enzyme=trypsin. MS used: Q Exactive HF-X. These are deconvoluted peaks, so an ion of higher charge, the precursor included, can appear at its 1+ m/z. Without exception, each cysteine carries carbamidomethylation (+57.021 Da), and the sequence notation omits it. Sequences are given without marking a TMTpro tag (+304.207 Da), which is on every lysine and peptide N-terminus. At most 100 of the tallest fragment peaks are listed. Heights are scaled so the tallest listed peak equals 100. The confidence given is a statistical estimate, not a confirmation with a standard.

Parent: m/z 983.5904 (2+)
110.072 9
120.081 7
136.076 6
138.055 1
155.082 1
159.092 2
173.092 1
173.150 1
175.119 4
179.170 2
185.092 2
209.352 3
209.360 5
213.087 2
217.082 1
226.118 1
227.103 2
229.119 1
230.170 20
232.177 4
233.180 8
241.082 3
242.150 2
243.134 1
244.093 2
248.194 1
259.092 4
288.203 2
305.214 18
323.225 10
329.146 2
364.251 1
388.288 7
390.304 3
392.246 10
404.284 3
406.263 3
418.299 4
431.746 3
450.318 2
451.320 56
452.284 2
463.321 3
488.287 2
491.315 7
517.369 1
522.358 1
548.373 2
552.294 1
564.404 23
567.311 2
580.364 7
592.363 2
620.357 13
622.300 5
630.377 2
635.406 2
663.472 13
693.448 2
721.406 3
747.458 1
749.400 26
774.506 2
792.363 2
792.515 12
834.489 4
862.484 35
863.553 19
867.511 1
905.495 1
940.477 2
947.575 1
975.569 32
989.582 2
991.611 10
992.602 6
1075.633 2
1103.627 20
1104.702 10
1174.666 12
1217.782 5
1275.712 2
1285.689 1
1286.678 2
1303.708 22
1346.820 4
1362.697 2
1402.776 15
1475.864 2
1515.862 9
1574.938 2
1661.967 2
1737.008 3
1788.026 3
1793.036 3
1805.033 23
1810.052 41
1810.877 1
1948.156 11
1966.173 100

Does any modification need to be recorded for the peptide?
No modifications to list.

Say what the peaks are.
int VE 229.119, int EE-H2O 241.082, int LQ 242.150, int EL 243.134, int EE 259.092, whole tag 305.214, int QAE 329.146, a1 364.251, b1 392.246, y1 451.320, a2 463.321, b2 491.315, y2 564.404, a3 592.363, b3 620.357, y3 663.472, a4 721.406, b4 749.400, y4-H2O 774.506, y4 792.515, a5 834.489, b5 862.484, y5 863.553, a6 947.575, b6 975.569, y6 991.611, a7 1075.633, b7 1103.627, y7 1104.702, b8 1174.666, y8 1217.782, a9 1275.712, b9-H2O 1285.689, b9-NH3 1286.678, b9 1303.708, y9 1346.820, b10 1402.776, y10 1475.864, b11 1515.862, y11 1574.938, precursor 1966.173

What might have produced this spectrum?
SVEELLQAEVLK
Confidence in the match: 0.99

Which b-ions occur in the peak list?
b1, b2, b3, b4, b5, b6, b7, b8, b9, b10 and b11.

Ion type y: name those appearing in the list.
y1, y2, y3, y4, y5, y6, y7, y8, y9, y10 and y11.

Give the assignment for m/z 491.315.
The signal at m/z 491.315 corresponds to b2, namely the first 2 residues (SV), charge 1+.